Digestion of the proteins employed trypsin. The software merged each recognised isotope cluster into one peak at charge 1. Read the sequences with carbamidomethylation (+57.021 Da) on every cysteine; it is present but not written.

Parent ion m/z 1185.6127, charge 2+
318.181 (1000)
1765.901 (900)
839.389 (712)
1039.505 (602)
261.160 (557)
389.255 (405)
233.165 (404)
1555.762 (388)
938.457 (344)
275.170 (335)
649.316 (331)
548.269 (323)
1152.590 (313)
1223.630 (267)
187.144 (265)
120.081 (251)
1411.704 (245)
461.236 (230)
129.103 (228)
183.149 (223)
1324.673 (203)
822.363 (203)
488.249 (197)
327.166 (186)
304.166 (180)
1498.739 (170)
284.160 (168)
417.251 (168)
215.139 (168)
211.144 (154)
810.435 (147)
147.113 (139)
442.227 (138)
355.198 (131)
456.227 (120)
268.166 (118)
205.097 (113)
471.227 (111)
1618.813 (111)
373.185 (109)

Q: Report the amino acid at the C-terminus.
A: Lysine [K].

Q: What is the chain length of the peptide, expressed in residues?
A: Length: 24 residues.

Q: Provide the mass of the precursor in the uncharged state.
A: Applying (m/z − 1.00728) × 2 yields 2369.211 Da.

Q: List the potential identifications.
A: IFGVSTPLGSSTALTVW[+3.9949]TSGEGAK
Certainty: probable
Also possible: none close

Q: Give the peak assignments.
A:
147.113  y1
275.170  y3
461.236  y5
548.269  y6
649.316  y7
839.389  y8
938.457  y9
1039.505  y10
1152.590  y11
1223.630  y12
1324.673  y13
1411.704  y14
1498.739  y15
1555.762  y16
1765.901  y18
261.160  b2
318.181  b3
417.251  b4
129.103  y1-H2O
822.363  y8-NH3
233.165  a2
389.255  a4
183.149  internal PL-CO
187.144  internal LT-CO
205.097  internal FG
211.144  internal PL
215.139  internal LT
268.166  internal PLG
304.166  internal FGV
355.198  internal PLGS
442.227  internal PLGSS
120.081  F immonium

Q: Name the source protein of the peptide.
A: SFRICE_004051 (SFRICE_004051, A0A2H1VHL2, Spodoptera frugiperda), residues 467 to 490 (other genes whose proteins hold it: 1).

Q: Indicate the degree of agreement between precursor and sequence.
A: Theory gives m/z 1185.6130; the error is then -0.3 ppm.